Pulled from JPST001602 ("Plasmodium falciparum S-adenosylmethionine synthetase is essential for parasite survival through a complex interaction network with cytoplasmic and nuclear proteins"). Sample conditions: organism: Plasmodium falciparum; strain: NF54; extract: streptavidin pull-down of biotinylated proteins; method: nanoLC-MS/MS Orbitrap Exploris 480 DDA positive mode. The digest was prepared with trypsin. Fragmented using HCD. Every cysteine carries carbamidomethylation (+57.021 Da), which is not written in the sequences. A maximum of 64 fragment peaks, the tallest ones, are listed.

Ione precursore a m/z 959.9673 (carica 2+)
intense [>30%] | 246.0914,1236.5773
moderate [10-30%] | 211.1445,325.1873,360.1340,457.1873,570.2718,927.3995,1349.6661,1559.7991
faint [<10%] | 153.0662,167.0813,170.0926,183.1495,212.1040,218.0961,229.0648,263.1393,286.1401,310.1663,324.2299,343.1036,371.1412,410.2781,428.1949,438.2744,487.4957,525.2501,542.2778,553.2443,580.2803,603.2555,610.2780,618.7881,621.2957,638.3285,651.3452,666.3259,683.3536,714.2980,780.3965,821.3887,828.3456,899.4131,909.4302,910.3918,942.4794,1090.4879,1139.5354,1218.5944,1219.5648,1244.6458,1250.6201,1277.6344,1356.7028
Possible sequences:
1. NMNPLIPTEEEQNVYK: 0.99
Modified residues: none
Error: +3.0 ppm
Share of listed intensity explained: 79%
Neutral mass: 1917.920 Da
Order not shown by the fragments: N1-M2, T8-E9, Q12-K16
Peak labels: 183.1495 -> internal PL-28, 211.1445 -> internal PL, 212.1040 -> internal NP, 218.0961 -> a2, 229.0648 -> b2-17, 246.0914 -> b2, 263.1393 -> internal VY, 324.2299 -> internal PLI, 325.1873 -> internal NPL, 343.1036 -> b3-17, 360.1340 -> b3, 438.2744 -> internal NPLI, 457.1873 -> b4, 542.2778 -> a5, 553.2443 -> b5-17, 570.2718 -> b5, 610.2780 -> y10-17(2+), 618.7881 -> y10(2+), 651.3452 -> y5, 666.3259 -> b6-17, 683.3536 -> b6, 714.2980 -> internal PTEEEQ, 780.3965 -> b7, 909.4302 -> y7, 1139.5354 -> b10, 1219.5648 -> y10-17, 1236.5773 -> y10, 1349.6661 -> y11, 1559.7991 -> y13